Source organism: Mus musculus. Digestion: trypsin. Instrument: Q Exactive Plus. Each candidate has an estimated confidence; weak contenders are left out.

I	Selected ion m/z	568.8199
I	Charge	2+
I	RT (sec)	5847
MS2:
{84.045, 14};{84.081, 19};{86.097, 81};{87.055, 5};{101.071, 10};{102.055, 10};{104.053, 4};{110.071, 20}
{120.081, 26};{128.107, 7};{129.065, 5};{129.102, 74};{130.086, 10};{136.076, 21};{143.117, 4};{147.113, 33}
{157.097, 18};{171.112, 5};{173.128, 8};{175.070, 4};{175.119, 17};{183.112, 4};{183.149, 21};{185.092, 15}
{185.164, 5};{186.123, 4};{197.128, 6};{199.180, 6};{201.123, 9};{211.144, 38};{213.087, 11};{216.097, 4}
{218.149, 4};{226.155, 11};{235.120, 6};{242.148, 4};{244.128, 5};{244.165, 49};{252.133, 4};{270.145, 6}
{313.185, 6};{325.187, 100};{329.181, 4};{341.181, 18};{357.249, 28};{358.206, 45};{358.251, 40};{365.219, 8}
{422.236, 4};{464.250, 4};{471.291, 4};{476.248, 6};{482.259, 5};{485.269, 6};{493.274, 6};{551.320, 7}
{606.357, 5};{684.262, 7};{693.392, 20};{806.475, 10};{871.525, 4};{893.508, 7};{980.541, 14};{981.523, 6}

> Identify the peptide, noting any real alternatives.
GVSSLSIQFAK (almost certain, 99%)

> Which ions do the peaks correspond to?
Imm-Q-NH3 at 84.045 | Imm-K-NH3 at 84.081 | Imm-L/I at 86.097 | Imm-Q at 101.071 | Imm-F at 120.081 | a2 at 129.102 | y1-NH3 at 130.086 | y1 at 147.113 | b2 at 157.097 | y2-NH3 at 201.123 | y2 at 218.149 | b3 at 244.128 | int SIQ at 329.181 | y3 at 365.219 | y4-NH3 at 476.248 | y9-NH3++ at 482.259 | y4 at 493.274 | y5 at 606.357 | y6 at 693.392 | y7 at 806.475 | y8 at 893.508 | y9 at 980.541

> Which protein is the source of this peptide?
F-actin-uncapping protein LRRC16A (Carmil1, Q6EDY6), residues 292 to 302.

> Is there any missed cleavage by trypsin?
No.

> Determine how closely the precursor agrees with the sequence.
With a calculated m/z of 568.8191, the error comes to +1.3 ppm.